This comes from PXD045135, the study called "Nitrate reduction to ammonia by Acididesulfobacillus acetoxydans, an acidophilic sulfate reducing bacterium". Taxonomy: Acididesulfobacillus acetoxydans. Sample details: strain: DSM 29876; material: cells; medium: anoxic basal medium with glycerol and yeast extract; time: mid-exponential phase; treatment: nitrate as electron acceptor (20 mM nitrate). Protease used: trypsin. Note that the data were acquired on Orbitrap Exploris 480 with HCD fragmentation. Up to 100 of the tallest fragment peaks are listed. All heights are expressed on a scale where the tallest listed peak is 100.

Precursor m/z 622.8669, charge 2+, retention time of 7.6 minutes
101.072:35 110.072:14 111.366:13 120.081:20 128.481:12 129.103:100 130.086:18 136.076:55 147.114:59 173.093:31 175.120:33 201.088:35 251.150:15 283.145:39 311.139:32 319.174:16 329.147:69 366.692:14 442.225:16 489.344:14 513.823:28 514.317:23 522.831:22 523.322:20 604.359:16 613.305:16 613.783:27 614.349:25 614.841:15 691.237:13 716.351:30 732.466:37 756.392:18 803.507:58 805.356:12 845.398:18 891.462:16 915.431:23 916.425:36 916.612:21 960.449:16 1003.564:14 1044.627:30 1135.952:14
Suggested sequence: AEQLAKDLTKK (99%)
Share of listed intensity explained: 56%; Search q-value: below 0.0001
Matched peaks: {"101.072": "imm Q", "129.103": "y1-H2O", "130.086": "y1-NH3", "147.114": "y1", "173.093": "a2", "201.088": "b2", "311.139": "b3-H2O", "329.147": "b3", "442.225": "b4", "489.344": "y4", "513.823": "y9-H2O^2", "514.317": "y9-NH3^2", "522.831": "y9^2", "604.359": "y5", "614.349": "prec-NH3^2", "732.466": "y6", "756.392": "b7", "803.507": "y7", "1044.627": "y9"}